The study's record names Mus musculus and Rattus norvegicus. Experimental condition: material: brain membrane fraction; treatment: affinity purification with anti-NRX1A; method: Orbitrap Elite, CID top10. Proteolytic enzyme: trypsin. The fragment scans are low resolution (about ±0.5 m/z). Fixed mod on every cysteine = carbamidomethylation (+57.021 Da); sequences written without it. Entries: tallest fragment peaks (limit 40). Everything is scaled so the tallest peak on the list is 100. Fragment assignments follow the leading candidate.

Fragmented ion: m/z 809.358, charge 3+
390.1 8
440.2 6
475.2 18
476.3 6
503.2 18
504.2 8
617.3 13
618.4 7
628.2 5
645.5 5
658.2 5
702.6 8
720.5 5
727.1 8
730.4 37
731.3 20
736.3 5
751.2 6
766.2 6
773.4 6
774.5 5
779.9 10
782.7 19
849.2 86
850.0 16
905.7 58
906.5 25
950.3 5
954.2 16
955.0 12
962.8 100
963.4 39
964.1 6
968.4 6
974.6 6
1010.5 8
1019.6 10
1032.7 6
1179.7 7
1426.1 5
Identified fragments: {"962.8": "y16 2+", "849.2": "y14 2+", "905.7": "y15 2+", "730.4": "b6", "731.3": "b6 iso1", "782.7": "y13-H2O 2+ or y13-NH3 2+", "503.2": "b4", "475.2": "a4", "617.3": "b5", "504.2": "b4 iso1", "702.6": "b13 2+", "390.1": "b3", "727.1": "y12 2+", "974.6": "b8", "628.2": "y4-H2O"}
Candidate: [Gln->pyro-Glu]-QDYINLDESEAAAFDDEWRR
Conf.: fairly high, 90%
Mods: cyclisation to pyroglutamate on the N-terminus; Explained intensity: 64%; Backbone bonds with an ion: 6 of 19; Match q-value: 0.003; Precursor neutral mass: 2425.052 Da; Order not fixed by the main ion series: Q1-Y3, D7-E8, S9-A13, F14-R20